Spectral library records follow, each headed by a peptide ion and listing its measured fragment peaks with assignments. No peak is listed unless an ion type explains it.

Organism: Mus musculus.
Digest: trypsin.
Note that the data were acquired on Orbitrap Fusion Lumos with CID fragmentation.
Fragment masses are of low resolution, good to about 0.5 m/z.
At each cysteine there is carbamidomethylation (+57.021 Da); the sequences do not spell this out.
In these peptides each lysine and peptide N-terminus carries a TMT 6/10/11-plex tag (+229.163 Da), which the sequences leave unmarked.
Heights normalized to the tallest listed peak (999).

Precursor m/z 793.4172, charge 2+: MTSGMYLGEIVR
361.17	302	b1
387.16	253	y3
462.05	208	b2
499.31	249	y4-NH3
549.22	161	b3
573.37	146	y5
606.20	371	b4
686.39	182	y6
709.26	166	a5
737.29	448	b5
784.42	999	precursor-H2O 2+
849.39	207	y7
900.25	604	b6
980.46	341	y8
1013.39	449	b7
1037.30	306	y9
1070.28	125	b8
1124.47	509	y10
1199.28	758	b9
1225.31	828	y11
1312.40	285	b10
Reliability: very high